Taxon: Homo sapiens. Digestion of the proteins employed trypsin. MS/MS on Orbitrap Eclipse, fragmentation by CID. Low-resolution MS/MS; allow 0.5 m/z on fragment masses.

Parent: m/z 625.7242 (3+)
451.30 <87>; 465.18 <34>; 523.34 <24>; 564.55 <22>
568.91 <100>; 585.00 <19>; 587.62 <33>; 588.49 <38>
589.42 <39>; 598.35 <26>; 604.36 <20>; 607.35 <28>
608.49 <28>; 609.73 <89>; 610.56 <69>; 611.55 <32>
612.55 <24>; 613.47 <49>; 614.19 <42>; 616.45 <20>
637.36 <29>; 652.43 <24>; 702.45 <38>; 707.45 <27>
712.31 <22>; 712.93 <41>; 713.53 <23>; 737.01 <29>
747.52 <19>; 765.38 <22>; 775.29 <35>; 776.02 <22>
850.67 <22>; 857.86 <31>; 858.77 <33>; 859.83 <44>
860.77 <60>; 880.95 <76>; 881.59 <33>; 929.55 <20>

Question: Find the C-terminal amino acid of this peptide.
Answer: Lysine, symbol K.

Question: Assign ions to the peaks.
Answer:
451.30	y1
588.49	y2
702.45	y3
465.18	y5^2
747.52	b4
860.77	b5
587.62	b8^2
712.93	b10^2

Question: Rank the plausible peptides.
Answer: (+304.21)-LISELSLLNHK(+304.21) (99%)